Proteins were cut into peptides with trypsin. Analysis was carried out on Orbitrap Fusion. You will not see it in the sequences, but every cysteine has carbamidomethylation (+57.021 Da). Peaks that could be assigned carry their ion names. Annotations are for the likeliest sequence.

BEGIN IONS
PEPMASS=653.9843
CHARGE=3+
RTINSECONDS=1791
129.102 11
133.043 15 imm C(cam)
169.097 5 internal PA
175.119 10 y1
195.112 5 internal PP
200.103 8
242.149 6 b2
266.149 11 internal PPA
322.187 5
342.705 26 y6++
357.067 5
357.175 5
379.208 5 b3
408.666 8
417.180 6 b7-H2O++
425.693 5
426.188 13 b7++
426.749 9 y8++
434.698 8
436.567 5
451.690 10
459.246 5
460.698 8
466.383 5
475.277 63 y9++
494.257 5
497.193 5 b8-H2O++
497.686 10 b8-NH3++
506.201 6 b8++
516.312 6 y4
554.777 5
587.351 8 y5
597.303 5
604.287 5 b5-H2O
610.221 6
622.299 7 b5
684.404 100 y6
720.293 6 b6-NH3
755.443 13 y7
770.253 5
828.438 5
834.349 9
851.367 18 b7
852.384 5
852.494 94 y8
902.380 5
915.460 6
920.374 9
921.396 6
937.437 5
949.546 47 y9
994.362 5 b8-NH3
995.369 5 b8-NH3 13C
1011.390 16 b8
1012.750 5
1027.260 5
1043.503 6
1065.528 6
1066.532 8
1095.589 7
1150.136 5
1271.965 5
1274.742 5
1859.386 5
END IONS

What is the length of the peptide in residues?
17 residues.

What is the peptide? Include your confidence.
QIHNEDNCPPAPAEVLR
ID confidence: 0.99
Runners-up: none found

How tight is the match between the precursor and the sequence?
That is an error of +2.1 ppm, since the calculated m/z is 653.9829.

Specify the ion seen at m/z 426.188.
mz=426.188; ion=b7++; description=the first 7 residues (QIHNEDN), charge 2+

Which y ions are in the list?
y1, y4, y5, y6, y7, y8 and y9.